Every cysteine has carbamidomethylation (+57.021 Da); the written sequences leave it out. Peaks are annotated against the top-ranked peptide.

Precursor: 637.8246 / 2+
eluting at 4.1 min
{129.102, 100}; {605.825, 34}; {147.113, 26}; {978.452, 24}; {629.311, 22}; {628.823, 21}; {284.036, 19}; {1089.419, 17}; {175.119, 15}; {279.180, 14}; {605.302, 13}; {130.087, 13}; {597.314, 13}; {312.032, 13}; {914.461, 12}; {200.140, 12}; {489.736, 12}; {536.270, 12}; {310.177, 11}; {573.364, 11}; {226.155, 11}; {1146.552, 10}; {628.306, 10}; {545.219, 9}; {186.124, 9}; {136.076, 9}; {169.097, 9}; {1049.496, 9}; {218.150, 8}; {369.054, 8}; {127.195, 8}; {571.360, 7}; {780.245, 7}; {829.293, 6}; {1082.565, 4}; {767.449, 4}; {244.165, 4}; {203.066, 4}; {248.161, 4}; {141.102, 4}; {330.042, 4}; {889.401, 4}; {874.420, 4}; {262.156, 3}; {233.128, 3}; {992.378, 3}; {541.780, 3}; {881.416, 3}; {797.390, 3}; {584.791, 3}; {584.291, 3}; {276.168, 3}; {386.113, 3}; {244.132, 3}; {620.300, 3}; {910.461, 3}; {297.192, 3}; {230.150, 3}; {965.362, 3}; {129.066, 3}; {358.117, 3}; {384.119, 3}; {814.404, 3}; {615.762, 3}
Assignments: 147.113 is y1 +K, 218.150 is y2 +A, 881.416 is y8, 978.452 is y9 +P, 489.736 is y9++, 1049.496 is y10 +A, 1146.552 is y11 +P, 226.155 is b2 +KP, 297.192 is b3 +A, 797.390 is b8, 910.461 is b9 +L, 129.102 is y1-H2O, 130.087 is y1-NH3, 200.140 is y2-H2O, 914.461 is y9-CH4SO, 279.180 is b3-H2O, 605.825 is parent-CH4SO++, 628.823 is parent-H2O++, 629.311 is parent-NH3++
Top candidate: KPAPSSNDLM(ox)AK, probability 0.99
Mods: oxidation on M10
Chemical formula: C53H91N15O19S
Precursor mass error: +0.8 ppm
Order not shown by the fragments: S5-D8

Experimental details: The proteins were cleaved with trypsin. Tandem mass spectra were obtained by HCD.